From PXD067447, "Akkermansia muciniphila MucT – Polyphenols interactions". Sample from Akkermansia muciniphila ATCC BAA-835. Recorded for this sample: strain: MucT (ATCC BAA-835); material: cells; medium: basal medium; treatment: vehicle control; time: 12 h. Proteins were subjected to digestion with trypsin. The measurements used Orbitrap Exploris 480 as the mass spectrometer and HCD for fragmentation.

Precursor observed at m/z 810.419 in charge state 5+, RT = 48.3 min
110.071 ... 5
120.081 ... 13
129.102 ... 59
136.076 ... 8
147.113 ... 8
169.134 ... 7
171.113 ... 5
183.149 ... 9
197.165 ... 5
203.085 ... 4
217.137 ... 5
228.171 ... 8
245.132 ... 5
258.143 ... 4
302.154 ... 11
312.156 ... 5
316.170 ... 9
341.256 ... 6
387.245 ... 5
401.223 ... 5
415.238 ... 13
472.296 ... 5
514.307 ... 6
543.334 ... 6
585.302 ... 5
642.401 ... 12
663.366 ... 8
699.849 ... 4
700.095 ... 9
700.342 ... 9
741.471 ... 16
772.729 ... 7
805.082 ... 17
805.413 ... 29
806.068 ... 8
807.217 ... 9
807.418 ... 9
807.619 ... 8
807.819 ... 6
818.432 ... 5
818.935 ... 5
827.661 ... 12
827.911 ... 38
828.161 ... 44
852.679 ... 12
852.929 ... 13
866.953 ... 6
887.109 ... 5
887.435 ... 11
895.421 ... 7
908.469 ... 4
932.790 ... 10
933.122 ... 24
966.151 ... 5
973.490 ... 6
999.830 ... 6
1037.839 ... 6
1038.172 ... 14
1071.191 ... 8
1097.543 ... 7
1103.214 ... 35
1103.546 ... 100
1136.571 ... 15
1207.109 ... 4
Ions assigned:
mz,ion
147.113,y1+ +K
585.302,y4+ +YFQ
663.366,y11++
887.435,y15++
973.490,y17++ +TA
1207.109,y21++
805.082,y21+++
887.109,y23+++ +MD
932.790,y24+++ +H
1037.839,y27+++ +DTV
1103.214,y29+++ +PV
228.171,b2+ +KV
341.256,b3+ +L
472.296,b4+ +M
543.334,b5+ +A
642.401,b6+ +V
741.471,b7+ +V
818.432,b15++
908.469,b25+++
129.102,y1-H2O+
258.143,y2-NH3+
302.154,internal MAV
312.156,internal PVD
316.170,internal LMA
401.223,internal MAVV
415.238,internal VLMA
110.071,Imm-H
120.081,Imm-F
136.076,Imm-Y
805.413,y21+++ isotope
818.935,b15++ isotope
933.122,y24+++ isotope
1038.172,y27+++ isotope
1103.546,y29+++ isotope
Leading candidate: KVLMAVVPVDTVHMDVRPDTAEGFDALRSLAEYFQK
Confidence in the match: fairly high, 90%
Alternative assignments: none
Mods: none | Elemental formula: C181H287N47O54S2 | Calculated mass: 4047.0598 Da | Matched intensity: 62% | Protein: DUF3313 domain-containing protein (Amuc_2147, B2UPS7) | Residues: 75-110 | Order not shown by the fragments: K1-V2, P8-V9, D10-V12, M14-D15, V16-D19, T20-A21, E22-D25, A26-E32, Y33-Q35